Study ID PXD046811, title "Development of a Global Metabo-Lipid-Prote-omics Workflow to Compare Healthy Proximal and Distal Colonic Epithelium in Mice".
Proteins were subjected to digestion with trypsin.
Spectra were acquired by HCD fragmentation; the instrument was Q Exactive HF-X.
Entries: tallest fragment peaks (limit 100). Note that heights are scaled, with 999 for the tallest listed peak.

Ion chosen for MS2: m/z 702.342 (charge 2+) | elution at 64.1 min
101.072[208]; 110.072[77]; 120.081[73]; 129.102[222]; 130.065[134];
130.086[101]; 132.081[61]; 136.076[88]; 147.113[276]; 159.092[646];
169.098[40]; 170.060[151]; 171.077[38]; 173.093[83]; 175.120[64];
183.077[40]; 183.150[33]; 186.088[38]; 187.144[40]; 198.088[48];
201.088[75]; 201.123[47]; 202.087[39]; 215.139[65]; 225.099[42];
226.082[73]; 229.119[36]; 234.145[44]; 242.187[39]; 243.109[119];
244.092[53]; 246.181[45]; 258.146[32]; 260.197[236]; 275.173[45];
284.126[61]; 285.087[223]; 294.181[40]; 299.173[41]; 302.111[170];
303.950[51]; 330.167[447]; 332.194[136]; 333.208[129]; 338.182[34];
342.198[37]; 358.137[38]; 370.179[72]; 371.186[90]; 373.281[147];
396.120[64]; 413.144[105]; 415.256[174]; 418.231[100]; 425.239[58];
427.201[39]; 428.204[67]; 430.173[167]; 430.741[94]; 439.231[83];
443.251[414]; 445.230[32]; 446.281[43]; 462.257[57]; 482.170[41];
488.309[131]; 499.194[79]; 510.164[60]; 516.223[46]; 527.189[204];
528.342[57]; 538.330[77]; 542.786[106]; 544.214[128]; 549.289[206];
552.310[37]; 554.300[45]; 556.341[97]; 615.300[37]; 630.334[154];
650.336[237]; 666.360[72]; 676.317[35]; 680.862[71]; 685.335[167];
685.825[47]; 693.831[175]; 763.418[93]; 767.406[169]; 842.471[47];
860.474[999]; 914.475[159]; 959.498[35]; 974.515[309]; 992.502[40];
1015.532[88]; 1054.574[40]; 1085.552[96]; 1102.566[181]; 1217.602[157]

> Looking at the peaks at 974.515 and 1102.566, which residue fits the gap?
The gap equals 128.051 and corresponds to glutamine (Q), which has a residue mass of 128.059.

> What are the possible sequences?
WDQNPLTSESVK
Estimated probability: 0.99
Next best: none

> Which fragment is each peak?
147.113 y1+
246.181 y2+
462.257 y4+
549.289 y5+
650.336 y6+
763.418 y7+
860.474 y8+
430.741 y8++
974.515 y9+
1102.566 y10+
1217.602 y11+
302.111 b2+
430.173 b3+
544.214 b4+
129.102 y1-H2O+
130.086 y1-NH3+
445.230 y4-NH3+
1085.552 y10-NH3+
542.786 y10-H2O++
413.144 b3-NH3+
527.189 b4-NH3+
516.223 a4+
693.831 p-NH3++
187.144 internal-LT-CO
215.139 internal-LT
243.109 internal-QN
244.092 internal-DQ
358.137 internal-DQN
615.300 internal-PLTSES
101.072 immonium Q
159.092 immonium W

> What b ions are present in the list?
b2, b3 and b4.

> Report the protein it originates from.
Phosphopentomutase (Pgm2, Q7TSV4), residues 33 to 44.

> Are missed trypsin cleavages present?
Missed sites: 0.